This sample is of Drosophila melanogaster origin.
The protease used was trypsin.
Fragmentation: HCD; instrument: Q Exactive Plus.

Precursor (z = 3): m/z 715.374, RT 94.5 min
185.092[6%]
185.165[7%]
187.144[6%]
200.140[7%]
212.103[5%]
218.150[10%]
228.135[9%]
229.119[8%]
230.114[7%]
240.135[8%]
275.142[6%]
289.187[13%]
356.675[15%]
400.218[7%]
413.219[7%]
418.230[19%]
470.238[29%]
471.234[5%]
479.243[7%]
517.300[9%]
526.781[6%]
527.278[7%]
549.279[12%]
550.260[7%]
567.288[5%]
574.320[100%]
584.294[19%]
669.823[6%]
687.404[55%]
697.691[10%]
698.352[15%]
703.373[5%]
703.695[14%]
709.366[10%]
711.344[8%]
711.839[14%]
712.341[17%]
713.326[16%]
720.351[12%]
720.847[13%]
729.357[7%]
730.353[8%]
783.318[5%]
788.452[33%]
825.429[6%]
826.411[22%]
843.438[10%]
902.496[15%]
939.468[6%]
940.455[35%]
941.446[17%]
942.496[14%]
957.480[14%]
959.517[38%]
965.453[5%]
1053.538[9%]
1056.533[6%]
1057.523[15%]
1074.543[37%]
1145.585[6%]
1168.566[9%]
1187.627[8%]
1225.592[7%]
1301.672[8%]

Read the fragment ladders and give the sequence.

The precursor ion (m/z 715.374, charge 3+) has a neutral mass of 2143.100 Da.

y ladder, starting at 19.018 for water plus a proton, read from the C-terminus:
y2 218.150: +199.132 = possibly A + K
y3 289.187: +71.037 = A
y4 418.230: +129.043 = E
y5 517.300: +99.070 = V
y6 574.320: +57.020 = G
y7 687.404: +113.084 = L/I
y8 788.452: +101.048 = T
y9 902.496: +114.044 = N
y10 959.517: +57.021 = G
y11 1074.543: +115.026 = D
y12 1187.627: +113.084 = L/I
y13 1301.672: +114.045 = N
From the end of the y ladder to the whole peptide (MH+): 842.44 = an unresolved gap

b ions: N-terminus first, starting mass one proton (1.007):
b2 230.114: +229.107 = possibly Q + T
b(n) 567.288: +337.174 = an unresolved gap
b(n) 730.353: +163.065 = Y
b(n) 843.438: +113.085 = L/I
b(n) 957.480: +114.042 = N

What the steps support is [gap 229.107][gap 337.174]YLNLDGNTLGVEA[gap 199.132]; they leave the rest open. L = Leu or Ile.

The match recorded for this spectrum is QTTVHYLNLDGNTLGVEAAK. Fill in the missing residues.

QT weighs 229.106, for the gap of 229.107.
TVH weighs 337.175, for the gap of 337.174.
AK weighs 199.132, for the gap of 199.132.
Its calculated mass is 2143.091 Da, and the precursor gives 2143.100.

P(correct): 99%
Peak annotations: 218.15 -> y2 | 289.19 -> y3 | 418.23 -> y4 | 517.30 -> y5 | 574.32 -> y6 | 687.40 -> y7 | 788.45 -> y8 | 902.50 -> y9 | 959.52 -> y10 | 1074.54 -> y11 | 1187.63 -> y12 | 1301.67 -> y13 | 230.11 -> b2 | 567.29 -> b5 | 730.35 -> b6 | 843.44 -> b7 | 957.48 -> b8 | 479.24 -> b8 2+ | 729.36 -> b13 2+ | 200.14 -> y2-H2O | 400.22 -> y4-H2O | 942.50 -> y10-NH3 | 1056.53 -> y11-H2O | 1057.52 -> y11-NH3 | 212.10 -> b2-H2O | 549.28 -> b5-H2O | 550.26 -> b5-NH3 | 275.14 -> b5-H2O 2+ | 712.34 -> b6-H2O | 713.33 -> b6-NH3 | 356.68 -> b6-H2O 2+ | 825.43 -> b7-H2O | 826.41 -> b7-NH3 | 413.22 -> b7-H2O 2+ | 939.47 -> b8-H2O | 940.46 -> b8-NH3 | 470.24 -> b8-H2O 2+ | 1053.54 -> b9-NH3 | 526.78 -> b9-H2O 2+ | 527.28 -> b9-NH3 2+ | 1168.57 -> b10-NH3 | 584.29 -> b10-H2O 2+ | 1225.59 -> b11-NH3 | 669.82 -> b12-H2O 2+ | 720.35 -> b13-H2O 2+ | 720.85 -> b13-NH3 2+ | 709.37 -> prec-H2O 3+ | 228.14 -> internal LN | 229.12 -> internal LD